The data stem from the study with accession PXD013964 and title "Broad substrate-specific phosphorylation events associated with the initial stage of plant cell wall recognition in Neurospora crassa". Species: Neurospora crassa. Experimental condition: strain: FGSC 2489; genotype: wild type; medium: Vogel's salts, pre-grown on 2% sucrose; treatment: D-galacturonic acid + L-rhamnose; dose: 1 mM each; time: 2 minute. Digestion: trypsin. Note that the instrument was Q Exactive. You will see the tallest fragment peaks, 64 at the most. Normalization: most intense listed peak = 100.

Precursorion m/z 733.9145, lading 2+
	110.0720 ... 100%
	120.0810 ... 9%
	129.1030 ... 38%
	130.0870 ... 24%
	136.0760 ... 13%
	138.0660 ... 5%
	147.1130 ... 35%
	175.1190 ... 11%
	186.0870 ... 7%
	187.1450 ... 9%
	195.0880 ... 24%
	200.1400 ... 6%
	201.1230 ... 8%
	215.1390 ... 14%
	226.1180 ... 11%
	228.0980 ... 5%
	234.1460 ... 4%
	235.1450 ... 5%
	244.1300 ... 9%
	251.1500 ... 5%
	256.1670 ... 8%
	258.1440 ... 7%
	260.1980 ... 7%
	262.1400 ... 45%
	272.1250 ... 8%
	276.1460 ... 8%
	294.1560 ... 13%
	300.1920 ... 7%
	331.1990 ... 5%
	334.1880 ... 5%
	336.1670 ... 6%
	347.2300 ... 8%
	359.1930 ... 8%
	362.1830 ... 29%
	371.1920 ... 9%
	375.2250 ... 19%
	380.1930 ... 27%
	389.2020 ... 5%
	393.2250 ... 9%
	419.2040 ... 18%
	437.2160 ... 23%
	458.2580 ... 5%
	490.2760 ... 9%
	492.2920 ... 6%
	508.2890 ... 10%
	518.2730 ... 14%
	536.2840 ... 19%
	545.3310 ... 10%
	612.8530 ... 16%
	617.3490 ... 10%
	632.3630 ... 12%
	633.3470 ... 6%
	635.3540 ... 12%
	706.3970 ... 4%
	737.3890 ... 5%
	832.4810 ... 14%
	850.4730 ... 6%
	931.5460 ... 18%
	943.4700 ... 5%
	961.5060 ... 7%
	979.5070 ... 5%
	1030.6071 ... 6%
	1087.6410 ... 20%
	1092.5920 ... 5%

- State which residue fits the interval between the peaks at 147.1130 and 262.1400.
  A residue mass of 115.0269, that of aspartate (D), matches the observed gap of 115.0270.

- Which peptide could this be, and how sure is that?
  ELHGVVVTSGLIDK
Match confidence: very high

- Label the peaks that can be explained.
  147.1130 -> y1 | 262.1400 -> y2 | 375.2250 -> y3 | 545.3310 -> y5 | 632.3630 -> y6 | 832.4810 -> y8 | 931.5460 -> y9 | 1030.6071 -> y10 | 1087.6410 -> y11 | 612.8530 -> y12++ | 380.1930 -> b3 | 437.2160 -> b4 | 536.2840 -> b5 | 635.3540 -> b6 | 129.1030 -> y1-H2O | 130.0870 -> y1-NH3 | 244.1300 -> y2-H2O | 362.1830 -> b3-H2O | 419.2040 -> b4-H2O | 518.2730 -> b5-H2O | 617.3490 -> b6-H2O | 961.5060 -> b10-H2O | 215.1390 -> a2 | 508.2890 -> a5 | 195.0880 -> internal HG | 201.1230 -> internal VT | 251.1500 -> internal LH | 256.1670 -> internal GVV | 258.1440 -> internal SGL | 294.1560 -> internal HGV | 300.1920 -> internal VVT | 359.1930 -> internal TSGL | 393.2250 -> internal HGVV | 110.0720 -> imm H

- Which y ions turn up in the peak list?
  y1, y2, y3, y5, y6, y8, y9, y10, y11 and y12.

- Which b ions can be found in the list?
  b3, b4, b5 and b6.